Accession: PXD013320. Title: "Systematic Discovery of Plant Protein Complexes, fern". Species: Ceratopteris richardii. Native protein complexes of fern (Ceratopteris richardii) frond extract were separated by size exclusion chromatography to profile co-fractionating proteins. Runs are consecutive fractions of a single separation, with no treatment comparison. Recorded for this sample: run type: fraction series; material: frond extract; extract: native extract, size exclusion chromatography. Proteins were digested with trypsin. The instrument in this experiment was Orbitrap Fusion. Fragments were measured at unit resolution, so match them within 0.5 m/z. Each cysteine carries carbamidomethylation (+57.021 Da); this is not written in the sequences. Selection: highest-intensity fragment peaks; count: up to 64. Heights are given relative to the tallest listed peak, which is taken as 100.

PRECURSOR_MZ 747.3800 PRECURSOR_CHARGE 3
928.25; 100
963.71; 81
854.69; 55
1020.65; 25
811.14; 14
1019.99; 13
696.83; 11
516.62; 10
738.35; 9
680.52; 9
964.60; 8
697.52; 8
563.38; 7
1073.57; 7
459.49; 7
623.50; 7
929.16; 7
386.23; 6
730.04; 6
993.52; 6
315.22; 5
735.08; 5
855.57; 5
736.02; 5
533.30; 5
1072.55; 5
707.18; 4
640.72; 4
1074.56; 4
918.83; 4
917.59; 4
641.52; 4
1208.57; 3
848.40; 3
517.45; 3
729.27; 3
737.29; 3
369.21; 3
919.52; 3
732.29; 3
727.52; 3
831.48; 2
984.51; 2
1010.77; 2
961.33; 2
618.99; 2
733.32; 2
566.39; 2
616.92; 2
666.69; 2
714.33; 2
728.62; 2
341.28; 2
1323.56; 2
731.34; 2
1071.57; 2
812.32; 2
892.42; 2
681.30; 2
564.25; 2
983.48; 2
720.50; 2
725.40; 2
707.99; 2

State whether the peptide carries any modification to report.
No, nothing to report.

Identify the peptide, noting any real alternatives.
SNLAFSEVFNVDPEKPPPPR [firm, 99%]

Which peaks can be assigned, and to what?
563.38 y5, 917.59 y8, 516.62 y9^2+, 566.39 y10^2+, 623.50 y11^2+, 696.83 y12^2+, 811.14 y14^2+, 854.69 y15^2+, 928.25 y16^2+, 963.71 y17^2+, 1019.99 y18^2+, 680.52 y18^3+, 315.22 b3, 386.23 b4, 533.30 b5, 848.40 b8, 1208.57 b11, 1323.56 b12, 732.29 b7-NH3, 564.25 y5 isotope

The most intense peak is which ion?
The ion y16^2+ gives the peak at m/z 928.25; it corresponds to the last 16 residues (FSEVFNVDPEKPPPPR), charge 2+.